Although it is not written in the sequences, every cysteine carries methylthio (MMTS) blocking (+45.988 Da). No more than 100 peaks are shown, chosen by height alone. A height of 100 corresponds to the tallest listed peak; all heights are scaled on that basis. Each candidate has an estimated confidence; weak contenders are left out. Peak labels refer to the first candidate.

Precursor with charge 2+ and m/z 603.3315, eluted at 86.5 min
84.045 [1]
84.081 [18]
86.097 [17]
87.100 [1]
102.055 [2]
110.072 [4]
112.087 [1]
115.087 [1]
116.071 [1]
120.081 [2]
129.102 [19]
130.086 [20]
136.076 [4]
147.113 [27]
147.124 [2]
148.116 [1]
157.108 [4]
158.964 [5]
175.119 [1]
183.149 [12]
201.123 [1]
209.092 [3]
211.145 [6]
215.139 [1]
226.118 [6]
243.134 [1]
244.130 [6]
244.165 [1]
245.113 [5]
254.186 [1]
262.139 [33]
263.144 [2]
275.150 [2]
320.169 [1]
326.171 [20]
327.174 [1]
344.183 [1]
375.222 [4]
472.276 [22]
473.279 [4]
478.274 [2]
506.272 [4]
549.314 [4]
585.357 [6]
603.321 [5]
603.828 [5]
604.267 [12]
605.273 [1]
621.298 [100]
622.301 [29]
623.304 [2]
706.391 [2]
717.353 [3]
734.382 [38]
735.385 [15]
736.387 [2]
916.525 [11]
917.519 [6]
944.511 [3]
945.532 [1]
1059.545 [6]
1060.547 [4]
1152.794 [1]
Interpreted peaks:
- y1 +K, 147.11
- y2 +D, 262.14
- y3 +L, 375.22
- y4 +P, 472.28
- y5 +I, 585.36
- b2 +RY, 320.17
- b4 +SV, 506.27
- b5 +D, 621.30
- b6 +I, 734.38
- b8 +PL, 944.51
- b9 +D, 1059.55
- y1-H2O, 129.10
- y1-NH3, 130.09
- y2-H2O, 244.13
- y2-NH3, 245.11
- b6-NH3, 717.35
- a4, 478.27
- a6, 706.39
- a8, 916.53
- int IP-CO, 183.15
- int IP, 211.15
- int DIP, 326.17
- immonium K-NH3, 84.08
- immonium L/I, 86.10
- immonium R-NH3, 112.09
- immonium Y, 136.08
- immonium L/I 13C, 87.10
- y1 13C, 148.12
- y2 13C, 263.14
- int DIP 13C, 327.17
- y4 13C, 473.28
- b5 13C, 622.30
- b5 13C2, 623.30
- b6 13C, 735.39
- b6 13C2, 736.39
- b9 13C, 1060.55
Rank 1: RYSVDIPLDK (prob. 0.99)
Matched intensity: 85% | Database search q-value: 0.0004 | Precursor neutral mass: 1204.648 Da | Order not shown by the fragments: R1-Y2, S3-V4

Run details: The sample is from Homo sapiens. Sample details: material: nuclear extract of leukemia cells; treatment: anti-BRD4 pull-down; extract: BRD4 immunopurification, on-bead digest. Peptides were produced with trypsin as the protease. Acquired on Q Exactive with HCD.